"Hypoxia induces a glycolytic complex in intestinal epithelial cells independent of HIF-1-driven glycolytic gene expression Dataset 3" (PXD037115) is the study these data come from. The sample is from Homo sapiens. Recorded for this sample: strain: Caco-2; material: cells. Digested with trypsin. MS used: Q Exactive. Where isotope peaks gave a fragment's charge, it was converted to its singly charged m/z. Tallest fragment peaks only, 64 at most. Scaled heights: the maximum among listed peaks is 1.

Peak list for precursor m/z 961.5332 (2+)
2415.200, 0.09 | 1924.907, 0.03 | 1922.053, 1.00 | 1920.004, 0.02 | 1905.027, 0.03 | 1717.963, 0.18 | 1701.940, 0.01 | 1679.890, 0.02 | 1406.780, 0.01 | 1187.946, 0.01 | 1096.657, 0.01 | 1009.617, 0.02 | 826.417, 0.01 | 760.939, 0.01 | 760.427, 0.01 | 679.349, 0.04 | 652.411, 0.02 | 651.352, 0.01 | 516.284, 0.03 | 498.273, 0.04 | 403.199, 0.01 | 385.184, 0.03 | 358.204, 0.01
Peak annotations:
358.204  y(3) +NPK
1009.617  y(9)
1096.657  y(10) +S
1406.780  y(12) +YF
760.427  y(13)++ +I
1717.963  y(15) +PT
403.199  b(4)
516.284  b(5) +I
679.349  b(6) +Y
826.417  b(7) +F
385.184  b(4)-H2O
498.273  b(5)-H2O
651.352  a(6)
1922.053  p
652.411  internal-PANKKL
Proposed peptides:
  GFPTIYFSPANKKLNPK (prob. 0.90)
Mods: none | Monoisotopic mass: 1921.0462 Da | Intensity explained: 87% | Protein: Protein disulfide-isomerase A3 (PDIA3, P30101) | Residues: 449-465 | Taxon: Homo sapiens | Order taken from the database: G1-F2, P3-T4, P9-L14, N15-K17